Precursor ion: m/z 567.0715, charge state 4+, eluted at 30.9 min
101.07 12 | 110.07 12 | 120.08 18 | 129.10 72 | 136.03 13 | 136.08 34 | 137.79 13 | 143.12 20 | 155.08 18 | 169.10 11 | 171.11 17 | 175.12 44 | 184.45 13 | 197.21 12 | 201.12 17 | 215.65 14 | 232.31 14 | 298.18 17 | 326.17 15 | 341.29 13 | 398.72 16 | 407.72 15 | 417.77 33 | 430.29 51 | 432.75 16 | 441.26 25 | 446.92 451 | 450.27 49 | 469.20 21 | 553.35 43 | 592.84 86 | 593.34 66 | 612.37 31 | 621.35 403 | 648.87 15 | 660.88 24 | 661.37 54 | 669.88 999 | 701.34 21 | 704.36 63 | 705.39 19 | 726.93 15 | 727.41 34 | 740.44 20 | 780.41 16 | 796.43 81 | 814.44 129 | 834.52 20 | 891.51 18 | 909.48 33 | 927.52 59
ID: LKEAGLDSLPGGGAEILVDRVR
Posterior probability: 0.90
Alternative assignments: none
Modified residues: none
Chemical formula: C98H169N29O32
Theoretical neutral mass: 2264.2488 Da
Precursor error: +3.5 ppm
Intensity explained: 77%
Bonds covered: 7 of 21
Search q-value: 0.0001
From protein: Cyclic dehypoxanthine futalosine synthase (mqnC, A0A1M6J5X2)
Position in protein: 158-179
Observed mass: 2264.257 Da
Fragment ions: 175.12 is y1; 430.29 is y3; 215.65 is y3²⁺; 592.84 is y11²⁺; 621.35 is y12²⁺; 669.88 is y13²⁺; 446.92 is y13³⁺; 612.37 is b6; 814.44 is b8; 407.72 is b8²⁺; 927.52 is b9; 740.44 is y6-NH3; 660.88 is y13-H2O²⁺; 661.37 is y13-NH3²⁺; 298.18 is b6-NH3²⁺; 796.43 is b8-H2O; 143.12 is int GL-CO; 155.08 is int PG; 171.11 is int GL; 201.12 is int SL

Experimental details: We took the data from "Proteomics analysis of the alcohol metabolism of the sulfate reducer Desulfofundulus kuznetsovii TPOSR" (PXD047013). The sample material stems from Desulfofundulus sp. TPOSR. Recorded for this sample: strain: TPOSR (DSM 110707); genome: GCF_011393055.1; material: cells; treatment: lactate (20 mM) as electron donor; time: mid-exponential phase. Digested with trypsin. Data were collected with HCD fragmentation on Orbitrap Exploris 480.